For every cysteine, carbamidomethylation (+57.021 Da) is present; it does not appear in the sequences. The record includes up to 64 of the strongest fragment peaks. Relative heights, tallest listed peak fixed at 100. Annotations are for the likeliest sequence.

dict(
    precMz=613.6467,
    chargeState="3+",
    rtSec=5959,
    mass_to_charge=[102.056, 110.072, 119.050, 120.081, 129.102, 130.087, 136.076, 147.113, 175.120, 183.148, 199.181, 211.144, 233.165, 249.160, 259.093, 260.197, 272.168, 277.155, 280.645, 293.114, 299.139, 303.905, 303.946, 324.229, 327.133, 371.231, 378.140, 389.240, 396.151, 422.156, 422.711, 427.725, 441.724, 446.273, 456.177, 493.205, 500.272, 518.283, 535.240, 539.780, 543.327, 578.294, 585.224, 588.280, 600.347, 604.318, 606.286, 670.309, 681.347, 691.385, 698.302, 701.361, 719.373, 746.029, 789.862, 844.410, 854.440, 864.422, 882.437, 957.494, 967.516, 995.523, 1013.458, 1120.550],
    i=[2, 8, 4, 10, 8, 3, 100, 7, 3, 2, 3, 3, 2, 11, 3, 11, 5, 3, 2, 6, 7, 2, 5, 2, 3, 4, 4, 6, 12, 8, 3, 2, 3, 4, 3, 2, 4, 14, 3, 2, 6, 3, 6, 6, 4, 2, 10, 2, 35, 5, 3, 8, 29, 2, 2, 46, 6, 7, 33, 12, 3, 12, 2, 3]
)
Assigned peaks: 147.113 [y1 +K]; 260.197 [y2 +L]; 389.240 [y3 +E]; 518.283 [y4 +E]; 681.347 [y5 +Y]; 844.410 [y6 +Y]; 422.711 [y6^2]; 957.494 [y7 +L]; 1120.550 [y8 +Y]; 259.093 [b2 +EE]; 396.151 [b3 +H]; 493.205 [b4 +P]; 606.286 [b5 +L]; 719.373 [b6 +L]; 882.437 [b7 +Y]; 441.724 [b7^2]; 995.523 [b8 +L]; 129.102 [y1-H2O]; 130.087 [y1-NH3]; 371.231 [y3-H2O]; 500.272 [y4-H2O]; 378.140 [b3-H2O]; 588.280 [b5-H2O]; 701.361 [b6-H2O]; 864.422 [b7-H2O]; 102.056 [a1]; 578.294 [a5]; 854.440 [a7]; 183.148 [int(PL-CO)]; 211.144 [int(PL)]; 249.160 [int(LY-CO)]; 277.155 [int(LY)]; 293.114 [int(YE)]; 299.139 [int(YY-CO)]; 324.229 [int(PLL)]; 327.133 [int(YY)]; 422.156 [int(YEE)]; 456.177 [int(YYE)]; 535.240 [int(YEEL)]; 585.224 [int(YYEE)]; 110.072 [imm(H)]; 136.076 [imm(Y)]
Peptide call: EEHPLLYLYYEELK 0.99
Molecular formula: C88H127N17O26
Calculated monoisotopic mass: 1837.9138 Da
Precursor error: +2.4 ppm
Backbone bonds with an ion: 12 of 13
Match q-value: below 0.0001
From protein: Sulfotransferase 1B1 (Sult1b1, Q9QWG7)
Protein positions: 185-198
Measured neutral mass: 1837.918 Da
Order not shown by the fragments: none

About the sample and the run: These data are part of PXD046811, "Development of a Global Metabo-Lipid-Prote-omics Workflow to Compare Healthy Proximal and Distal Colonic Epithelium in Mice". The material is from Mus musculus. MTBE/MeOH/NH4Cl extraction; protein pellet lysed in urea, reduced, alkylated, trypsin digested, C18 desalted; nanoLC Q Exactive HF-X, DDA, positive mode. Conditions of this sample: genotype: wild type; health: healthy. Proteins were subjected to digestion with trypsin. Fragmentation: HCD; instrument: Q Exactive HF-X.